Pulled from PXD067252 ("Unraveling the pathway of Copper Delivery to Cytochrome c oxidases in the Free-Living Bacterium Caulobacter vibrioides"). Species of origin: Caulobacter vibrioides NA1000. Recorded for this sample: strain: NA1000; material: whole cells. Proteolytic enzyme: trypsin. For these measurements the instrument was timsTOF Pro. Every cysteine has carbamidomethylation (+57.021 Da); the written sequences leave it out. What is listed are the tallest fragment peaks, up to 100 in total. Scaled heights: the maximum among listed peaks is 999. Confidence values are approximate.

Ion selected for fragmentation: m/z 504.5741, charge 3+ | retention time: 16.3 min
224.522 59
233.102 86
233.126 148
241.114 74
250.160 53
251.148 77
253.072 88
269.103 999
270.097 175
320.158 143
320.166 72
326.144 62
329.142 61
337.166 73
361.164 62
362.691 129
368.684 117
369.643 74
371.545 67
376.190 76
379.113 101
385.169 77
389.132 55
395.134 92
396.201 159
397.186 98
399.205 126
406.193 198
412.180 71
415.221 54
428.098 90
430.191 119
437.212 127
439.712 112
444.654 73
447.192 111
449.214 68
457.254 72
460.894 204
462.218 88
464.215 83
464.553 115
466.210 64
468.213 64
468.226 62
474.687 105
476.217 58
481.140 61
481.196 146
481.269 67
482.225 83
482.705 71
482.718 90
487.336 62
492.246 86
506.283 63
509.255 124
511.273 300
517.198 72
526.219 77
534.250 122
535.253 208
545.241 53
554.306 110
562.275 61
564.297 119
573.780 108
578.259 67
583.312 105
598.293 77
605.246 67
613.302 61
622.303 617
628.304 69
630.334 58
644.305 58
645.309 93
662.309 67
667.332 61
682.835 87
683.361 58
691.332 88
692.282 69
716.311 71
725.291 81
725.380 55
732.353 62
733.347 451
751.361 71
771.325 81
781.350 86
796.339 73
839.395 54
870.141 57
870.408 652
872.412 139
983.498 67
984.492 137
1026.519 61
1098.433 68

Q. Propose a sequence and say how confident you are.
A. MHPYLHAQSQGDK
Confidence: 99%

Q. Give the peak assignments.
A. 269.103: b2+, 870.408: y8+, 622.303: y11++, 733.347: y7+, 460.894: y12+++, 534.250: y5+, 430.191: y4-NH3+, 573.780: y10++, 492.246: y9++, 241.114: a2+, 716.311: y7-NH3+, 662.309: y6+, 983.498: y9+, 613.302: y11-H2O++, 644.305: y6-H2O+